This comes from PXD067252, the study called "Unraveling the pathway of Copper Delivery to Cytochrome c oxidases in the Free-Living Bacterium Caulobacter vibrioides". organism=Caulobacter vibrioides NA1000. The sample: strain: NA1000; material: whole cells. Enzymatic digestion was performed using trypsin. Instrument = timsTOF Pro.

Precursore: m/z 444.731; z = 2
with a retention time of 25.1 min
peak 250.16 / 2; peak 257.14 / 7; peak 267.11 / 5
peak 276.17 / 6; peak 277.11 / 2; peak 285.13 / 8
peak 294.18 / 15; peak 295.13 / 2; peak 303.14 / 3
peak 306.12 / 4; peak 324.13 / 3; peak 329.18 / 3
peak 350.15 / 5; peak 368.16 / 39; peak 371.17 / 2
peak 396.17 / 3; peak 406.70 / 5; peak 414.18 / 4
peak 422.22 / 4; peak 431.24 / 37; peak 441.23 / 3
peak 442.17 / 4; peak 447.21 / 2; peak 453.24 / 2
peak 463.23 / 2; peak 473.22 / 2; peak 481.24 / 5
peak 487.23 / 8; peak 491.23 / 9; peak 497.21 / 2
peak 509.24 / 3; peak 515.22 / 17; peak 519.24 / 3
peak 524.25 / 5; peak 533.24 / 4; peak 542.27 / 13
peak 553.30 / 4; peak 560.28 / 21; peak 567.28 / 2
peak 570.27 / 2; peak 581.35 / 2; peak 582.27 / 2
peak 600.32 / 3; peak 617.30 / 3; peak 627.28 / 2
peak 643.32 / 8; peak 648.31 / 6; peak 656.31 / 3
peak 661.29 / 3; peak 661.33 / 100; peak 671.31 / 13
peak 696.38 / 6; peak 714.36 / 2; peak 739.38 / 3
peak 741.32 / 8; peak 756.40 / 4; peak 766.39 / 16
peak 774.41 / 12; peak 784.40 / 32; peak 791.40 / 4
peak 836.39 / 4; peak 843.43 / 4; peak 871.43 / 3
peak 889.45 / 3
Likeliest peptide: NLTEHFK, probability 99%
Calculated mass: 887.4501 Da
Share of listed intensity explained: 60%
Bond coverage: 5 of 6
Protein's organism: Caulobacter vibrioides
Precursor neutral mass: 887.447 Da
Termini: one end was not made by the enzyme
Peak annotations: [(257.14, "HF-CO internal"), (267.11, "EH internal"), (276.17, "y2-H2O"), (285.13, "HF internal"), (294.18, "y2"), (329.18, "b3"), (350.15, "TEH-H2O internal"), (368.16, "TEH internal"), (396.17, "EHF-H2O internal"), (414.18, "EHF internal"), (431.24, "y3"), (481.24, "LTEH internal"), (515.22, "TEHF internal"), (542.27, "y4-H2O"), (560.28, "y4"), (643.32, "y5-H2O"), (661.33, "y5"), (756.40, "y6-H2O"), (774.41, "y6")]